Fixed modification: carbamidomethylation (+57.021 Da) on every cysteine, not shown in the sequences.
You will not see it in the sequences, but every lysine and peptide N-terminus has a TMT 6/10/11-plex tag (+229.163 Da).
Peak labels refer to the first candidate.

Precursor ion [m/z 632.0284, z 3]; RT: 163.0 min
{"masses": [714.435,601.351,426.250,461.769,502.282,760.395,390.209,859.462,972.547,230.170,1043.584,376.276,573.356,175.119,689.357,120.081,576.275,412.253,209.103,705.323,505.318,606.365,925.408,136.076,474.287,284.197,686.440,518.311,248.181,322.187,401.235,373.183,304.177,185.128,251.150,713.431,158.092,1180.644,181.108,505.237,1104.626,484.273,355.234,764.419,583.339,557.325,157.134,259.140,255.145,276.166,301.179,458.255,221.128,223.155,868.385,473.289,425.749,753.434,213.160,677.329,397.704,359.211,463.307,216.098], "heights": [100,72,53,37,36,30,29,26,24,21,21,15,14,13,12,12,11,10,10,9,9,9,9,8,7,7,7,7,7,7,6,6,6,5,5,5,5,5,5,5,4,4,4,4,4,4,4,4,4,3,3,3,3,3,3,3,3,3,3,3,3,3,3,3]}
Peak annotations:
y1 +R	175.119
y2 +T	276.166
y3 +N	390.209
y4 +D	505.237
y5 +A	576.275
y6 +I	689.357
y7 +A	760.395
y8 +V	859.462
y9 +L	972.547
y10 +A	1043.584
y11 +H	1180.644
b2 +GN	401.235
b3 +T	502.282
b4 +V	601.351
b5 +L	714.435
b6²⁺ +H	426.250
b7²⁺ +A	461.769
b8²⁺ +L	518.311
y1-NH3	158.092
y2-NH3	259.140
y3-NH3	373.183
b3-H2O	484.273
b4-H2O	583.339
a3	474.287
a4	573.356
a5	686.440
AL-CO internal	157.134
HA-CO internal	181.108
AL internal	185.128
HA internal	209.103
VL internal	213.160
NT internal	216.098
LH-CO internal	223.155
LH internal	251.150
ALV internal	284.197
LHA internal	322.187
ALVA internal	355.234
tag ion	230.170
Hits:
1) GNTVLHALVAIADNTR 99%
PTMs: only the fixed ones | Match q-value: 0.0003 | Source protein: Transient receptor potential cation channel subfamily V member 4 (TRPV4, Q9HBA0) | Position in protein: 321-336 | Taxon: Homo sapiens | Neutral mass: 1893.063 Da | Residues whose order the peaks leave open: G1-N2
Probably co-isolated: WCEYGLTFTEK [z=3] - y1 376.276, y2 505.318, y3 606.365, b3 705.323, y4 753.434, b4 868.385, b5 925.408

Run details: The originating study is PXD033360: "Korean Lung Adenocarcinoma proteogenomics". Source species: Homo sapiens. Recorded for this sample: material: lung tissue; clinical group: never-smoker lung adenocarcinoma without EGFR or ALK alteration; extract: tryptic peptides, high-pH reversed-phase fraction, global proteome; fraction: 22. Peptides were generated by digestion with trypsin. Setup: Q Exactive, HCD.